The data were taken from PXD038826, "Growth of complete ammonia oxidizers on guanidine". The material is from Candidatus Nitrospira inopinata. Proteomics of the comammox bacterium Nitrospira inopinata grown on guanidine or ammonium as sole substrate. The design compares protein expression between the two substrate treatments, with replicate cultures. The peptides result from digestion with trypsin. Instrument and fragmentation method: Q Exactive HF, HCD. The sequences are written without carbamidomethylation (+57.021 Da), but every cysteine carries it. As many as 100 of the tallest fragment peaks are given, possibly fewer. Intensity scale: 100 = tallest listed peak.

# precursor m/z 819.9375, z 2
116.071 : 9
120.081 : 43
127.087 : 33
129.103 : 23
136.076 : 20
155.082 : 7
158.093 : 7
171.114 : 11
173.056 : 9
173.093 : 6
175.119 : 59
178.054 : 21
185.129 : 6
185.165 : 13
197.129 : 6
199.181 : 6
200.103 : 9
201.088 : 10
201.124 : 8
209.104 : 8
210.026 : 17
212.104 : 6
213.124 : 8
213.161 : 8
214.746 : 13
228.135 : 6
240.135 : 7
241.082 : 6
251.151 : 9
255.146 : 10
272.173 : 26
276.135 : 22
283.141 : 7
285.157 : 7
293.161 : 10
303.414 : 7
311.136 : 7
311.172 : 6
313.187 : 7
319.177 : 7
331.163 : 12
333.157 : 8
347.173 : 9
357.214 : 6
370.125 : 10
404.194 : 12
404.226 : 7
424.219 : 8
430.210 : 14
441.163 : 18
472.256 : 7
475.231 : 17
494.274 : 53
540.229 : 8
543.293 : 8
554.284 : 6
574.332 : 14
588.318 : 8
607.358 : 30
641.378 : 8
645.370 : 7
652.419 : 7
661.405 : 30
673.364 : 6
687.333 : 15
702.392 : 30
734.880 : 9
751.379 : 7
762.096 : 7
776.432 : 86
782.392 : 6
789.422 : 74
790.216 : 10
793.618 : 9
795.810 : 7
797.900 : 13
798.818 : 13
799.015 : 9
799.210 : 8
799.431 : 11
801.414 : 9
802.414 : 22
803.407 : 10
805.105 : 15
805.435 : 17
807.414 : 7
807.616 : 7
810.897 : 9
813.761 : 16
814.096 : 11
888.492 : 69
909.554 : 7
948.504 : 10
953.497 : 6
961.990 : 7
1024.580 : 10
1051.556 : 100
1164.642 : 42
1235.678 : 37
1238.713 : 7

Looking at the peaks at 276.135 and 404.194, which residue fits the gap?
Delta = 128.059; match: glutamine (Q) (residue mass 128.059).

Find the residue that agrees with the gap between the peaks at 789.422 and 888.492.
Difference 99.070, in line with valine (V) (residue mass 99.068).

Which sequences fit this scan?
AGFQALYVSGAGLSAAR (99%)

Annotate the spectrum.
1051.56 is y(11), 789.42 is y(9), 888.49 is y(10), 175.12 is y(1), 120.08 is Imm-F, 1164.64 is y(12), 1235.68 is y(13), 702.39 is y(8), 276.14 is b(3), 136.08 is Imm-Y, 475.23 is b(5), 574.33 is y(6), 404.19 is b(4), 347.17 is internal-FQA, 588.32 is b(6), 333.16 is internal-GFQ, 751.38 is b(7), 313.19 is internal-QAL, 404.23 is y(4), 158.09 is y(1)-NH3, 645.37 is y(7), 673.36 is y(14)-H2O++

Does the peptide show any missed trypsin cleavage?
Missed cleavages: none.

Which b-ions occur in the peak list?
b3, b4, b5, b6 and b7.